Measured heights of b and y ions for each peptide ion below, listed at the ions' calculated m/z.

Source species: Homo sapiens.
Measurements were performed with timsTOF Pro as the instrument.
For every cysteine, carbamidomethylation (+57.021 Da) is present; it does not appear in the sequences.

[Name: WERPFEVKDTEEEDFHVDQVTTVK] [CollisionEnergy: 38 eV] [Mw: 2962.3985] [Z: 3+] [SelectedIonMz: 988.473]
|mass|Int.|ion|
|:-:|:-:|:-:|
|347.229|86|y3|
|448.277|97|y4|
|587.317|85|y10^2+|
|675.404|56|y6|
|709.341|37|b11^2+|
|790.430|100|y7|
|889.499|84|y8|
|895.897|89|b14^2+|
|1087.495|47|b17^2+|
|1145.008|71|b18^2+|
|1187.584|67|b9|

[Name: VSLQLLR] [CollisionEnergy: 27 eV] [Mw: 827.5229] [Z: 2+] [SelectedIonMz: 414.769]
|mass|Int.|ion|
|:-:|:-:|:-:|
|288.203|30|y2|
|401.287|45|y3|
|529.346|93|y4|
|541.334|33|b5|
|642.430|38|y5|
|729.462|100|y6|

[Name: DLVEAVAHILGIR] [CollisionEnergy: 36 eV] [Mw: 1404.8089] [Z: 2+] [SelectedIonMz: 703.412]
|mass|Int.|ion|
|:-:|:-:|:-:|
|229.118|52|b2|
|458.309|83|y4|
|528.266|70|b5|
|571.393|64|y5|
|627.335|68|b6|
|708.452|100|y6|
|779.489|97|y7|
|878.557|37|y8|
|949.594|62|y9|
|1078.637|57|y10|
|1177.705|31|y11|

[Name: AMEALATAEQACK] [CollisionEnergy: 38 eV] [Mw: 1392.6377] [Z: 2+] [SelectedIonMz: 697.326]
|mass|Int.|ion|
|:-:|:-:|:-:|
|203.085|64|b2|
|307.143|52|y2|
|332.127|44|b3|
|378.181|34|y3|
|403.165|47|b4|
|506.239|48|y4|
|516.249|32|b5|
|587.286|53|b6|
|635.282|100|y5|
|688.333|47|b7|
|706.319|43|y6|
|759.371|30|b8|
|807.367|71|y7|
|878.404|84|y8|
|991.488|68|y9|
|1062.525|55|y10|
|1191.567|19|y11|

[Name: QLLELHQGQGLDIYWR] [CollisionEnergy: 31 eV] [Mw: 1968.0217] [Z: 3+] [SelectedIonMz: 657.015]
|mass|Int.|ion|
|:-:|:-:|:-:|
|355.234|86|b3|
|367.713|59|b6^2+|
|524.262|36|y3|
|637.346|25|y4|
|686.841|5|y11^2+|
|743.383|100|y12^2+|
|752.373|47|y5|
|864.447|41|y14^2+|
|865.457|35|y6|
|919.500|56|b8|
|922.478|30|y7|
|1050.537|21|y8|
|1104.580|45|b10|
|1107.558|48|y9|
|1235.617|68|y10|

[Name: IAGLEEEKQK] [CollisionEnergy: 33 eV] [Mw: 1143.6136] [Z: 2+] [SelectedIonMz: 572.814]
|mass|Int.|ion|
|:-:|:-:|:-:|
|275.171|77|y2|
|403.266|82|y3|
|532.309|87|y4|
|613.319|61|b6|
|661.352|10|y5|
|790.394|100|y6|
|903.478|93|y7|
|960.500|50|y8|
|1031.537|60|y9|

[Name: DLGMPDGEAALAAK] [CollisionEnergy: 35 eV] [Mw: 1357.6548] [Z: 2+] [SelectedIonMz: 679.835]
|mass|Int.|ion|
|:-:|:-:|:-:|
|286.140|43|b3|
|289.187|22|y3|
|402.271|32|y4|
|417.180|40|b4|
|686.281|18|b7|
|730.409|28|y8|
|815.324|36|b8|
|942.489|100|y10|
|1073.530|29|y11|
|1130.551|15|y12|

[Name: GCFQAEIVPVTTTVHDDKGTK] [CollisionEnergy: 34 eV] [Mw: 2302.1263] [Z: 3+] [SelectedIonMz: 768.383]
|mass|Int.|ion|
|:-:|:-:|:-:|
|218.059|100|b2|
|365.128|45|b3|
|433.277|44|y4|
|493.186|62|b4|
|564.224|54|b5|
|693.266|44|b6|
|699.865|85|y13^2+|
|749.399|57|y14^2+|
|800.390|49|y7|
|805.941|51|y15^2+|
|806.350|35|b7|
|870.462|84|y16^2+|
|905.419|53|b8|
|905.981|64|y17^2+|
|935.936|67|b17^2+|
|970.010|50|y18^2+|
|1000.506|44|y9|
|1043.544|75|y19^2+|
|1101.553|60|y10|
|1202.601|46|y11|
|1301.670|24|y12|
|1398.722|35|y13|

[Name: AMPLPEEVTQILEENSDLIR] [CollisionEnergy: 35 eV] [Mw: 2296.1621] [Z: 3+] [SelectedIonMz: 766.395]
|mass|Int.|ion|
|:-:|:-:|:-:|
|288.203|16|y2|
|401.287|42|y3|
|413.222|43|b4|
|603.346|43|y5|
|665.354|32|y11^2+|
|717.389|31|y6|
|846.432|32|y7|
|867.428|25|b8|
|894.455|30|y15^2+|
|942.981|100|y16^2+|
|975.474|57|y8|
|1088.558|32|y9|
|1096.534|29|b10|
|1201.642|46|y10|
|1209.618|37|b11|
|1322.702|26|b12|